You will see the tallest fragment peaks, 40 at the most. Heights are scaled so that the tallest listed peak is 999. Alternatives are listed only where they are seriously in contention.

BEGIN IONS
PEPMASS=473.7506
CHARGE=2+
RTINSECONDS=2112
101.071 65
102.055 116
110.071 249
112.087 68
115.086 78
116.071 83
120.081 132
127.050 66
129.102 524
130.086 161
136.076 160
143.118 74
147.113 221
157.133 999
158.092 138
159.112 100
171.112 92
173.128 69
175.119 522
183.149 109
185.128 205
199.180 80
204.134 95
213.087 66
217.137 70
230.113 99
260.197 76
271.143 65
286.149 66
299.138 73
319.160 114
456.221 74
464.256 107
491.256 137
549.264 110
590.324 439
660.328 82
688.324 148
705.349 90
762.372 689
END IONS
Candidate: AIGDVSTQR
Reliability: 99%
Not ruled out: nothing close
Mods: none
Theoretical neutral mass: 945.4880 Da
Precursor mass error: -1.4 ppm
Stretches of unproven order: A1-I2, S6-Q8
Peak labels: 175.119 is y1; 491.256 is y4; 590.324 is y5; 705.349 is y6; 762.372 is y7; 185.128 is b2; 158.092 is y1-NH3; 286.149 is y2-NH3; 688.324 is y6-NH3; 157.133 is a2; 143.118 is int IG-CO; 171.112 is int IG; 230.113 is int TQ; 101.071 is imm(Q); 112.087 is imm(R-NH3)

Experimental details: Biological source: Arabidopsis thaliana. The sample: genotype: FER-GFP transgenic; treatment: FER-GFP pull-down. Protease used: trypsin. Fragment spectra were generated by HCD and measured on Q Exactive Plus.